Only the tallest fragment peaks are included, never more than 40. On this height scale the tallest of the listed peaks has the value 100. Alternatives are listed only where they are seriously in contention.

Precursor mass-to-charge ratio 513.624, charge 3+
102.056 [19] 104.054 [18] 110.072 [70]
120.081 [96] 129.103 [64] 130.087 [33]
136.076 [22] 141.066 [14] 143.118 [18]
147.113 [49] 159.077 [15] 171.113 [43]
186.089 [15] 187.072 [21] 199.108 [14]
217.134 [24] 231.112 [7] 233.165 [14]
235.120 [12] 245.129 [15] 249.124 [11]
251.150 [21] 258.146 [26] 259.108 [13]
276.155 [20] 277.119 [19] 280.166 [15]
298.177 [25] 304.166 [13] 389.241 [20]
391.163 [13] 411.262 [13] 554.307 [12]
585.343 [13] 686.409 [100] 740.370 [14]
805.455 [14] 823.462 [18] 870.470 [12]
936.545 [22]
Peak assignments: 686.409 y6, 120.081 imm F, 110.072 imm H, 129.103 y1-H2O, 147.113 y1, 171.113 b2, 130.087 y1-NH3, 258.146 y2-H2O, 298.177 PTV internal, 936.545 y8, 251.150 LH internal, 187.072 GE internal, 389.241 y3, 276.155 y2, 102.056 imm E, 277.119 EF internal, 143.118 a2, 823.462 y7, 280.166 PTV-H2O internal, 159.077 GE-CO internal, 199.108 PT internal, 805.455 y7-H2O, 304.166 FGV internal, 411.262 PTVL internal, 259.108 EF-H2O internal, 391.163 GEFG internal, 235.120 HP internal, 249.124 EF-CO internal
Top hit: IGEFGVLHPTVLEK (99%)
Molecular formula: C72H115N17O20
Intensity explained: 82%
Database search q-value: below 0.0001
Protein's organism: Neurospora crassa
Neutral mass: 1537.850 Da
Residues the ladder does not order: I1-G2, E3-V6, P9-V11

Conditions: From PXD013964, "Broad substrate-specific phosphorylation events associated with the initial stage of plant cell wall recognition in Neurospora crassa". The sample under study is from Neurospora crassa. Sample details: strain: FGSC 2489; genotype: wild type; medium: Vogel's salts, pre-grown on 2% sucrose; treatment: D-xylose; dose: 2 mM; time: 2 minute. Cleaved with trypsin. The peptides were measured on Q Exactive.